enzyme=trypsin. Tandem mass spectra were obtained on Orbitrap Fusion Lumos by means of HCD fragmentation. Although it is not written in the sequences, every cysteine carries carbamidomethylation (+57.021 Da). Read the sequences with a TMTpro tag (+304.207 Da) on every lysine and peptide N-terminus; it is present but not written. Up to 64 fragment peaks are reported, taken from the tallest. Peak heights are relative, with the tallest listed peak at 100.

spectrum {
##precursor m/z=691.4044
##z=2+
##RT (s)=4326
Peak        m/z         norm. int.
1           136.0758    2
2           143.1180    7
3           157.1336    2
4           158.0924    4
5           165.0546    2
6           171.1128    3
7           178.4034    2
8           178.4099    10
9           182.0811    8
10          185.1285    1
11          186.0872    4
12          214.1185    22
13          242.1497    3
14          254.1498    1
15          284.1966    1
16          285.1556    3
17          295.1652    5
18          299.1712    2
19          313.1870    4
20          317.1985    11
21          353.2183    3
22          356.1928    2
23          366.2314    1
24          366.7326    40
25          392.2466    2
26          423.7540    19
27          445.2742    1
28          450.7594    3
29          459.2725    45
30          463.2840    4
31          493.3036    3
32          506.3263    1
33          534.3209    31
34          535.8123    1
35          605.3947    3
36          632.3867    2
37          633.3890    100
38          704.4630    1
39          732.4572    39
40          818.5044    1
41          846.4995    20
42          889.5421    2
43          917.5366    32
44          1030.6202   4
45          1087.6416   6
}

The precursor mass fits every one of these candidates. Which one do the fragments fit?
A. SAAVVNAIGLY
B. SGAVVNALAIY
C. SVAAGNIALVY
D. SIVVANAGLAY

Answer: A

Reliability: high
Fragment ions: 136.0758 imm Y; 143.1180 AV-CO internal; 157.1336 AI-CO internal; 158.0924 NA-CO internal; 171.1128 AV internal; 182.0811 y1; 185.1285 AI internal; 186.0872 NA internal; 214.1185 VN internal; 242.1497 AAV internal; 284.1966 IGL internal; 285.1556 VNA internal; 295.1652 y2; 299.1712 NAI internal; 313.1870 VVN internal; 356.1928 NAIG internal; 392.2466 b1; 445.2742 b2-H2O; 463.2840 b2; 506.3263 a3; 534.3209 b3; 605.3947 a4; 633.3890 b4; 704.4630 a5; 732.4572 b5; 818.5044 a6; 846.4995 b6; 889.5421 a7; 917.5366 b7; 1030.6202 b8; 1087.6416 b9